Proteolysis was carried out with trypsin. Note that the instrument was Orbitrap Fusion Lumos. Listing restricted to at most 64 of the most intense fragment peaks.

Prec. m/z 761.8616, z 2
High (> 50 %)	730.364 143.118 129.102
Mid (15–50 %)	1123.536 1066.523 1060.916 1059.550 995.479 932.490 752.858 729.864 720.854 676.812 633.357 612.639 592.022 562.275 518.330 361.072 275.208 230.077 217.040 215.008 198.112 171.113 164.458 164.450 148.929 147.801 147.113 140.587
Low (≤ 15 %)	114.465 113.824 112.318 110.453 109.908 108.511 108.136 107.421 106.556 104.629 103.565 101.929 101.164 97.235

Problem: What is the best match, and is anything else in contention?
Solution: GLNDGATNM(+15.99)DDKKK, probability 0.99

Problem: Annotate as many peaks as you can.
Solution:
- 129.102: y1-H2O
- 143.118: a2
- 147.113: y1
- 171.113: b2
- 275.208: y2
- 518.330: y4
- 562.275: y10²⁺
- 633.357: y5
- 676.812: y12²⁺
- 729.864: prec-CH4SO²⁺
- 752.858: prec-H2O²⁺
- 995.479: y8
- 1059.550: y10-CH4SO
- 1066.523: y9
- 1123.536: y10

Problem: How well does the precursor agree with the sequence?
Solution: Computed m/z 761.8619, giving -0.4 ppm error.